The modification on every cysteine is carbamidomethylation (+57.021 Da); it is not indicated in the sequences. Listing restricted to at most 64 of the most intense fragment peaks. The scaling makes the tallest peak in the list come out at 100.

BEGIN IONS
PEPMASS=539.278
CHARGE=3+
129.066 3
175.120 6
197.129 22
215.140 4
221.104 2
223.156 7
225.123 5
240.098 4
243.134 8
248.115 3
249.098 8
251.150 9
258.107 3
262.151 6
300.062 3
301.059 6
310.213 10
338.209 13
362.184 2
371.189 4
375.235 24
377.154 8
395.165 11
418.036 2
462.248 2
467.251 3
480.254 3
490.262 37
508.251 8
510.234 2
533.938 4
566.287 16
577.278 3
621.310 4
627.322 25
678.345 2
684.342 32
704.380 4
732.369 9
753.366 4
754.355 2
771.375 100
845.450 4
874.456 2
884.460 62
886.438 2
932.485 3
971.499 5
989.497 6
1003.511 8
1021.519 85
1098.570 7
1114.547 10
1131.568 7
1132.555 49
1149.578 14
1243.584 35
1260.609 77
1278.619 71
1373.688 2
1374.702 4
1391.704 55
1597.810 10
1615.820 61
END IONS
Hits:
1. (-17.03)-QLIEQHLSGHDLSR (prob. 99%)
PTMs: cyclisation to pyroglutamate on the N-terminus; Chemical formula: C69H110N22O23; Explained intensity: 87%; Backbone bonds with an ion: 12 of 13; Protein match: RNA cytidine acetyltransferase (LOC113500035, A0A7E5W744); Location: 771-784; Protein's organism: Trichoplusia ni
Annotated peaks: 175.120 y1 | 197.129 a2 | 215.140 int IE-CO | 223.156 int HL-CO | 225.123 b2 | 240.098 int EQ-H2O | 243.134 int IE | 251.150 int HL | 258.107 int EQ | 262.151 y2 | 310.213 a3 | 338.209 b3 | 375.235 y3 | 395.165 int EQH | 467.251 b4 | 490.262 y4 | 508.251 int IEQH | 566.287 y10-H2O++ | 627.322 y5 | 684.342 y6 | 732.369 b6 | 753.366 y7-H2O | 754.355 y7-NH3 | 771.375 y7 | 845.450 b7 | 884.460 y8 | 932.485 b8 | 971.499 b9-H2O | 989.497 b9 | 1003.511 y9-H2O | 1021.519 y9 | 1131.568 y10-H2O | 1132.555 y10-NH3 | 1149.578 y10 | 1260.609 y11-H2O | 1278.619 y11 | 1373.688 y12-H2O | 1391.704 y12 | 1615.820 precursor

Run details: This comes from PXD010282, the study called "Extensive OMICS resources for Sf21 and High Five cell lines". Organisms in this study: Spodoptera frugiperda and Trichoplusia ni. Sample details: strain: High Five; material: cells; extract: tryptic peptides, high pH reversed-phase prefractionated; method: MaxQuant Andromeda peak list, HCD FTMS. The protease here was trypsin. Charge deconvolution was applied to those fragments whose charge was readable.